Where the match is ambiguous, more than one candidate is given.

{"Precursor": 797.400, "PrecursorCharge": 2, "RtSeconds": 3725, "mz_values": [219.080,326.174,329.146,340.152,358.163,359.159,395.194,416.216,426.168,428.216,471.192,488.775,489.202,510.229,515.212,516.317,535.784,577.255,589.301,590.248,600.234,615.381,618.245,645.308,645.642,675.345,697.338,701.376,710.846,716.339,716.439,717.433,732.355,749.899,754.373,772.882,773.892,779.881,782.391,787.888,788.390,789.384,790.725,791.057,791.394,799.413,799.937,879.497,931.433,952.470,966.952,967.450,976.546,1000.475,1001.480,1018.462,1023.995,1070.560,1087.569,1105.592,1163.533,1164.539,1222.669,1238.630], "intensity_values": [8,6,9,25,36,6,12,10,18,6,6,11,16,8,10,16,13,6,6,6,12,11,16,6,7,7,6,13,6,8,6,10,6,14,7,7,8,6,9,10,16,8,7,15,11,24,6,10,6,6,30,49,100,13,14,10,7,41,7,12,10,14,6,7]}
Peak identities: {"516.32": "y5", "615.38": "y6", "716.44": "y7", "879.50": "y8", "976.55": "y9", "488.78": "y9++", "1105.59": "y10", "358.16": "b3", "489.20": "b4", "618.25": "b5", "1087.57": "y10-H2O", "340.15": "b3-H2O", "471.19": "b4-H2O", "600.23": "b5-H2O", "590.25": "a5", "788.39": "prec-H2O++", "589.30": "int PYTVQ"}
Ranked matches:
1) ELDMEPYTVQGLAK	99%
PTMs: none; Explained intensity: 37%; Backbone bonds with an ion: 7 of 13; Order not fixed by the main ion series: E1-D3, Q10-K14

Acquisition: Biological source: Adineta vaga. Conditions of this sample: material: whole animal soluble protein extract. Digestion was done with trypsin. Instrument: timsTOF Pro.